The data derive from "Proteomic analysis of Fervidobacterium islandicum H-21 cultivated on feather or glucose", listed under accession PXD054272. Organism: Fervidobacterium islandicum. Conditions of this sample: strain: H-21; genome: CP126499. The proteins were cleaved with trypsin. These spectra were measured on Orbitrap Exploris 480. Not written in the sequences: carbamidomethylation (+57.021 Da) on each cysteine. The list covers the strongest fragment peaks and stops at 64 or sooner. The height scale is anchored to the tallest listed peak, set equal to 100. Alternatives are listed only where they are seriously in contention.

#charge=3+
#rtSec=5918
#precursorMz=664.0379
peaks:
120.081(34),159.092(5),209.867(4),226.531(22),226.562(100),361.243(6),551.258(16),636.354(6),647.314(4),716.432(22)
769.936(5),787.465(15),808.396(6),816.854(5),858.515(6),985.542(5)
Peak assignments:
361.243,y(3) +TLK
716.432,y(7)
787.465,y(8) +A
858.515,y(9) +A
985.542,b(10)
120.081,Imm-F
Candidate: IGVFEPLTGAFAAGGQLTLK
Estimated probability: 90%
Chemical formula: C93H148N22O26
Calculated mass: 1989.0935 Da
Mass error: -0.8 ppm
Matched intensity: 34%
Backbone bonds with an ion: 5 of 19
Protein match: ABC transporter substrate-binding protein (NA23_10125, A0AAI8CM95)
Species: Fervidobacterium islandicum
Measured neutral mass: 1989.092 Da
Order not fixed by the main ion series: I1-A10, G14-L17, T18-K20